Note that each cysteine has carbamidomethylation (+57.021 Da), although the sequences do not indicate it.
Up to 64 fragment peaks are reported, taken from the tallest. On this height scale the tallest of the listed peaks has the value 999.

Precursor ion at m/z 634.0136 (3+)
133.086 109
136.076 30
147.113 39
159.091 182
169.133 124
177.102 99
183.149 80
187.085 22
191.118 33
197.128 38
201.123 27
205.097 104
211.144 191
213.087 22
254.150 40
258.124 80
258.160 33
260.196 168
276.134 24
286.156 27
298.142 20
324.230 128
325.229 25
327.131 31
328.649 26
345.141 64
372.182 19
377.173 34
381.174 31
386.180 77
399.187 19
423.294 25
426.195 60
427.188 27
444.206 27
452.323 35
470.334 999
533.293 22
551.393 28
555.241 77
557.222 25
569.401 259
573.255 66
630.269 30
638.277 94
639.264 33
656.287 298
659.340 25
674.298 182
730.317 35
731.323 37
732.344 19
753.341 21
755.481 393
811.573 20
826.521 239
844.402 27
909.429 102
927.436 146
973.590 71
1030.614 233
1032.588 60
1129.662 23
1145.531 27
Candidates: {"QDTVETPVGFAWVPLLK": "99%"}
Modifications: none | Elemental formula: C90H138N20O25 | Theoretical neutral mass: 1899.0142 Da | Mass error: +2.5 ppm | Source protein: Dedicator of cytokinesis protein 11 (DOCK11, Q5JSL3) | Species: Homo sapiens | Observed mass: 1899.019 Da | Residues whose order the peaks leave open: Q1-T3, P14-L15
Ions assigned: 470.334 -> y(4)+ | 755.481 -> y(6)+ | 656.287 -> b(6)-H2O+ | 569.401 -> y(5)+ | 826.521 -> y(7)+ | 1030.614 -> y(9)+ | 211.144 -> internal PL | 159.091 -> imm. W | 674.298 -> b(6)+ | 260.196 -> y(2)+ | 927.436 -> b(9)+ | 324.230 -> internal PLL | 169.133 -> internal PV-CO | 205.097 -> internal GF | 909.429 -> b(9)-H2O+ | 177.102 -> internal GF-CO | 258.124 -> internal AW | 183.149 -> internal PL-CO | 555.241 -> b(5)-H2O+ | 973.590 -> y(8)+ | 573.255 -> b(5)+ | 345.141 -> b(3)+ | 426.195 -> b(4)-H2O+ | 254.150 -> internal PVG | 147.113 -> y(1)+ | 197.128 -> internal PV | 452.323 -> y(4)-H2O+ | 258.160 -> internal WV-CO | 327.131 -> b(3)-H2O+ | 286.156 -> internal WV | 201.123 -> internal TV | 444.206 -> b(4)+ | 427.188 -> b(4)-NH3+ | 1145.531 -> b(11)+ | 423.294 -> internal VPLL | 276.134 -> internal GFA | 1129.662 -> y(10)+ | 753.341 -> b(7)-H2O+

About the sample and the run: This sample is of Homo sapiens origin. Recorded for this sample: material: peripheral blood mononuclear cell nuclear extract; treatment: none (nuclear proteome); extract: nuclear extract, FASP digest; method: label-free, SAX fractionation; fraction: SAX pH 5. Proteolytic enzyme: trypsin. Ion dissociation was performed by HCD.